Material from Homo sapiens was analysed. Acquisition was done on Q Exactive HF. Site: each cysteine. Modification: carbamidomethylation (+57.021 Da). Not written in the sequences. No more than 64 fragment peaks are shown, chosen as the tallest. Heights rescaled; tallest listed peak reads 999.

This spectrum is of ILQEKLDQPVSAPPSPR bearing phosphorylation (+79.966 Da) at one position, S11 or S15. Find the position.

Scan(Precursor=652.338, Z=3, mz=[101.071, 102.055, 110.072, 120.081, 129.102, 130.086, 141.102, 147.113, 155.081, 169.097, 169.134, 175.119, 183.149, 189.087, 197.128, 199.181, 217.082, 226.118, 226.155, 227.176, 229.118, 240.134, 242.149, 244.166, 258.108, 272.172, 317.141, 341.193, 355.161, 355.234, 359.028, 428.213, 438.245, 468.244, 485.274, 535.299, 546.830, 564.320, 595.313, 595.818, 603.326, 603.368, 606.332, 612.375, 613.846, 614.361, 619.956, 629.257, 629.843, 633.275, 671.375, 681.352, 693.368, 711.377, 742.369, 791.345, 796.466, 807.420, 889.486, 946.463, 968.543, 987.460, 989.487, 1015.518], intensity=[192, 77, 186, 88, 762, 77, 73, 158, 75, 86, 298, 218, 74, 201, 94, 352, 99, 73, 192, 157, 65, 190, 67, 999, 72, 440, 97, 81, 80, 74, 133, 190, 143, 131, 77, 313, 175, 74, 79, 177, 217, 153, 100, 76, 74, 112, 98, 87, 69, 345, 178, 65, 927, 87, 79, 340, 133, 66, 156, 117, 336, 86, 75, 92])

Position of the modification: S15. Written out: ILQEKLDQPVSAPPS[Phospho]PR. When tested against y5++ at 317.141 and y5 at 633.275, the placement at S15 holds and the placement at S11 does not.

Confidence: very strong
Assignments:
175.12 y1
272.17 y2
633.28 y5
317.14 y5++
791.35 y7
987.46 y9
227.18 b2
355.23 b3
612.38 b5
968.54 b8
341.19 y3-H3PO4
438.25 y4-H3PO4
535.30 y5-H3PO4
606.33 y6-H3PO4
693.37 y7-H3PO4
889.49 y9-H3PO4
199.18 a2
485.27 int KLDQ
101.07 immonium Q
102.06 immonium E